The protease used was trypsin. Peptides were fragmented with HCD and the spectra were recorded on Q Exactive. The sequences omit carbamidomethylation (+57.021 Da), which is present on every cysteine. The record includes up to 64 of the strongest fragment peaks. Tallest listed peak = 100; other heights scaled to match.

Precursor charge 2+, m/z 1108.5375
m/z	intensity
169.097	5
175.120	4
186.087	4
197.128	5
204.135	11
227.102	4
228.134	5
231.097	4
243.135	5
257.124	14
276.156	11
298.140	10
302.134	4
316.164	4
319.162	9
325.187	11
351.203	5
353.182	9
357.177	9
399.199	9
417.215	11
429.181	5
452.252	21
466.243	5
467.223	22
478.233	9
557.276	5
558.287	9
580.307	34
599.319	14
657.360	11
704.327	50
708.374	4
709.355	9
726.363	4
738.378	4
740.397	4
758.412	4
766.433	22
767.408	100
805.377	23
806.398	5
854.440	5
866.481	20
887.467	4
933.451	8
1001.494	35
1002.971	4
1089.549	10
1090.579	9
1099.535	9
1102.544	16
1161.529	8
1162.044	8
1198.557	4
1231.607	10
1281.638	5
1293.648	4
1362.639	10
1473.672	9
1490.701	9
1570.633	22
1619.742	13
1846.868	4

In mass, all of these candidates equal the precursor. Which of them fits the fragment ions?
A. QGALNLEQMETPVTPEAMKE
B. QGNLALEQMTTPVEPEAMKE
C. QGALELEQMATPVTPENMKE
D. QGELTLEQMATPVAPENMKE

A, QGALNLEQMETPVTPEAMKE.

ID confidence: high, 99%
Ion assignments:
b2 186.087
internal PV 197.128
internal PE 227.102
internal LN 228.134
internal ET 231.097
internal LE 243.135
b3 257.124
y2 276.156
internal PEA 298.140
b4-NH3 353.182
internal NLE 357.177
internal PEAM 429.181
b5-H2O 466.243
b5-NH3 467.223
y4 478.233
internal PEAMK 557.276
b6-NH3 580.307
y6 704.327
b7-H2O 708.374
b7-NH3 709.355
y7 805.377
b8 854.440
y9 1001.494
parent-H2O^2 1099.535
y10 1102.544
b11-NH3 1198.557
y11 1231.607
y12 1362.639
y13-NH3 1473.672
y13 1490.701
y14 1619.742
y16 1846.868